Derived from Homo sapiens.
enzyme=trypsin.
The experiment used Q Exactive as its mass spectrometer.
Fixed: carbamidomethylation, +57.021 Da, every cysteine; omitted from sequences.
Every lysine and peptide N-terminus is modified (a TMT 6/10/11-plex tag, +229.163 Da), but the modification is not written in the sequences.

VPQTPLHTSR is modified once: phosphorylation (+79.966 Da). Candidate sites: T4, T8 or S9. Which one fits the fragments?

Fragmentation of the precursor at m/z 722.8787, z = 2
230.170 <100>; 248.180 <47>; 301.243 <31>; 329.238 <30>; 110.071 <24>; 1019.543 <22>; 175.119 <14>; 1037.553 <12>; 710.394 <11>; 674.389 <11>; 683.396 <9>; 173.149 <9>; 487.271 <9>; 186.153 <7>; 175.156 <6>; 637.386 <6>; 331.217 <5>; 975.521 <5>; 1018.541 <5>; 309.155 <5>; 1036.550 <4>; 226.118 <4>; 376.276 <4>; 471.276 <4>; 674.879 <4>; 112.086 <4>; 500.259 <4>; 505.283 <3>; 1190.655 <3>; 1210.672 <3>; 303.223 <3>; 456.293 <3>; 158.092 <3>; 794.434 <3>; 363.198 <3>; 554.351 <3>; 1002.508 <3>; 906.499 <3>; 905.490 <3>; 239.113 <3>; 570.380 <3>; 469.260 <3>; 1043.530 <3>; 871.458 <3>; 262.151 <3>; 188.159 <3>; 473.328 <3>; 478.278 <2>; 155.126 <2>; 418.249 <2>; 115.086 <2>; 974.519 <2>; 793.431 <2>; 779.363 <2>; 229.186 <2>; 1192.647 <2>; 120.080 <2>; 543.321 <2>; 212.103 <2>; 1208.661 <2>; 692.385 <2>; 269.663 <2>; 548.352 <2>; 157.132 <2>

Ion evidence (y3 at 363.198, y4 at 500.259 and y6 at 710.394) fits T4, not T8. Modification at T4 explains y3 at 363.198, y4 at 500.259 and y6 at 710.394; modification at S9 does not. With the modification at T4, the peptide reads VPQT(+79.97)PLHTSR.

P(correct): 99%
Interpreted peaks: H immonium at 110.071, R-NH3 immonium at 112.086, y1-NH3 at 158.092, y1 at 175.119, tag ion at 230.170, y2 at 262.151, a1 at 301.243, b1 at 329.238, y3 at 363.198, y4 at 500.259, b8-H3PO4++ at 543.321, b3 at 554.351, b4-H3PO4 at 637.386, y6-H2O at 692.385, y6 at 710.394, y7-H3PO4 at 793.431, y9-H3PO4 at 1018.541